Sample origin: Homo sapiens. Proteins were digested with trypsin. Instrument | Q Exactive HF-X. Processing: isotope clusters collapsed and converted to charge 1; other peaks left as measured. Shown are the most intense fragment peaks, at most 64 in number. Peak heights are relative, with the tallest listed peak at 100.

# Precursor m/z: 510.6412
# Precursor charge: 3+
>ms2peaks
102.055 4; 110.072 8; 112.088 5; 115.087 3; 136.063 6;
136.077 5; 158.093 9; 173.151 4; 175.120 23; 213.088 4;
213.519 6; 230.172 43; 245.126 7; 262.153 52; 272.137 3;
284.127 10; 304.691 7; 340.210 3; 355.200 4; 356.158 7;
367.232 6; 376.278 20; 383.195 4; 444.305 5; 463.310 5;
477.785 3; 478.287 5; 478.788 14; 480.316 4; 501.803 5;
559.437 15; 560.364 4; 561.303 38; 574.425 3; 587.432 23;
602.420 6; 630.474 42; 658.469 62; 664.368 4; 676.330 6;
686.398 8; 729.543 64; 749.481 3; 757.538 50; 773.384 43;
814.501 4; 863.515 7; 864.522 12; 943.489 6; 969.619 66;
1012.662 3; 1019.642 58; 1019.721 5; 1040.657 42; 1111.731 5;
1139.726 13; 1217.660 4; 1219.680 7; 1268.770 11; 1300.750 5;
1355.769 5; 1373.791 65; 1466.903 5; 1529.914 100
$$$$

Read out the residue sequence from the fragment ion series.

Charge 3+ and m/z 510.6412 put the neutral mass of the precursor at 1528.902 Da.

The y ions, taken from the C-terminus, build up from water plus a proton (19.018):
y1 175.120: +156.102 = R
y2 262.153: +87.033 = S
y ion 561.303: +299.150 = a mass that would fit L/I + W
y ion 676.330: +115.027 = D
y ion 773.384: +97.054 = P
y ion 943.489: +170.105 = a mass that would fit A + V, or G + L/I
Final y -> MH+: 586.42 = K(+229.16) with the terminal +229.16

Stepping through the b ions from the N-terminus, beginning from a proton (1.007):
b1 587.432: +586.425 = K(+229.16) with the terminal +229.16
b2 658.469: +71.037 = A
b3 757.538: +99.069 = V
b5 969.619: +212.081 = a mass that would fit D + P
b6 1040.657: +71.038 = A
b7 1139.726: +99.069 = V
b8 1268.770: +129.044 = E
Step from the last b ion to MH+ less water: 243.13 = a mass that would fit R + S

(+229.16)-K(+229.16)AVPDAVESR matches; calculated mass 1528.898 Da.

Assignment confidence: very high, 99%
Ions assigned: p 1529.914; b5 969.619; a3 729.543; b2 658.469; y2 262.153; b3 757.538; y7 773.384; cleaved tag 230.172; a2 630.474; b6 1040.657; y5 561.303; b1 587.432; y1 175.120; a1 559.437; b7 1139.726; b8 1268.770; internal-PDA 284.127; y1-NH3 158.093; y2-NH3 245.126; y6 676.330; y9 943.489; a7 1111.731; imm(R-NH3) 112.088; imm(E) 102.055; internal-PD 213.088; internal-AVPD 383.195; a6 1012.662